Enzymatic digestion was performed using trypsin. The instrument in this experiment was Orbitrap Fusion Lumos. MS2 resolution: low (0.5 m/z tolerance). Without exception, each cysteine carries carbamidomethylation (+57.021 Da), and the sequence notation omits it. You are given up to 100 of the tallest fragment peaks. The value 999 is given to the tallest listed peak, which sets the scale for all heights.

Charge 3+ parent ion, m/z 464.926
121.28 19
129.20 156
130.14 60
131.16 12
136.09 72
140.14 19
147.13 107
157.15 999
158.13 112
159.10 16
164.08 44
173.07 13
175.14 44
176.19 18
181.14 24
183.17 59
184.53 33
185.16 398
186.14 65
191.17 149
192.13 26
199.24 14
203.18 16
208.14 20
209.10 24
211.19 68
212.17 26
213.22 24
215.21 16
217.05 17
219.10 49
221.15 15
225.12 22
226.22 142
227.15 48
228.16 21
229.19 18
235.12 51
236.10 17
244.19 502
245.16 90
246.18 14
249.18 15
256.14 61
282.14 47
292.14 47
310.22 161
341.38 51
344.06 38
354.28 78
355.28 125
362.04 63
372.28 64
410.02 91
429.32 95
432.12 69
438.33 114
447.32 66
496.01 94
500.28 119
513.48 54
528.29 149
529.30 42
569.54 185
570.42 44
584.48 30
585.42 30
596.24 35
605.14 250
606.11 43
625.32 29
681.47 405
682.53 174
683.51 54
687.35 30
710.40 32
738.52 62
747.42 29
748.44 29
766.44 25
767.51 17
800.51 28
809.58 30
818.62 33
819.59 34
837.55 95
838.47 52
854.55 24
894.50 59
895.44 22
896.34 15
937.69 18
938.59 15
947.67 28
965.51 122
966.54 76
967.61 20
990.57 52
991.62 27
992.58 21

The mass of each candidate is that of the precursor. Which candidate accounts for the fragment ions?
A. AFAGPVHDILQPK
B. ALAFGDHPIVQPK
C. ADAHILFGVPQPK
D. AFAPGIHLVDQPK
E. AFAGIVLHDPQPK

ALAFGDHPIVQPK, option B.

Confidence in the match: confident
What each peak is: {"129.20": "y1-H2O", "147.13": "y1", "157.15": "a2", "185.16": "b2", "226.22": "y2-H2O", "244.19": "y2", "256.14": "b3", "341.38": "y6++", "355.28": "y3-NH3", "372.28": "y3", "410.02": "y7++", "496.01": "y9++", "569.54": "y10++", "584.48": "y5", "605.14": "y11++", "681.47": "y6", "682.53": "y6 isotope", "818.62": "y7", "990.57": "y9", "991.62": "y9 isotope"}